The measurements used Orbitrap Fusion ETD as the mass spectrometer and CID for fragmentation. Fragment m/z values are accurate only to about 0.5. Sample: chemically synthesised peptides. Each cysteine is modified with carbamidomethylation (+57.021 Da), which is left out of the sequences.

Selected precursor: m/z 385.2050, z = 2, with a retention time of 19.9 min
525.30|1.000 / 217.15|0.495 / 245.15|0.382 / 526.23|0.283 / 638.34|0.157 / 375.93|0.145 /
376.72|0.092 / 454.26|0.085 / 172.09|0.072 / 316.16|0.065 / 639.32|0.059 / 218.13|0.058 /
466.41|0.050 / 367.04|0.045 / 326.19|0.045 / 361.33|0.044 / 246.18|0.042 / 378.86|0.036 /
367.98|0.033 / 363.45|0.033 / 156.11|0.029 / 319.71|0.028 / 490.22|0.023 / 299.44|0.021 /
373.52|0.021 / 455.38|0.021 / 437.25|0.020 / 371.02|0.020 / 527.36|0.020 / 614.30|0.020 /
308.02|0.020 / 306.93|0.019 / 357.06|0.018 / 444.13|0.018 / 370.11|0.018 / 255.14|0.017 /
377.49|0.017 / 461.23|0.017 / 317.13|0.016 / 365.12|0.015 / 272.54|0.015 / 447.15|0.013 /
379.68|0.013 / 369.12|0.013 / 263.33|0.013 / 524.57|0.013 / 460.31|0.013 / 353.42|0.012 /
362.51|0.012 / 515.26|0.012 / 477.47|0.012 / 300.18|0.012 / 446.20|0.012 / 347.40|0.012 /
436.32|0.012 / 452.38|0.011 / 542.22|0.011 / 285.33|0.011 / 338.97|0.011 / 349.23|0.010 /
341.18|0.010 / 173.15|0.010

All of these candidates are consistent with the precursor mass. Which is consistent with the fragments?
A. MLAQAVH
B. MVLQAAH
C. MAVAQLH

Which one? A, MLAQAVH.

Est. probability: 0.99
What each peak is: 156.11 (y1), 326.19 (y3), 454.26 (y4), 525.30 (y5), 638.34 (y6), 319.71 (y6++), 245.15 (b2), 316.16 (b3), 437.25 (y4-NH3), 217.15 (a2), 375.93 (precursor-H2O++), 455.38 (y4 isotope), 526.23 (y5 isotope), 639.32 (y6 isotope)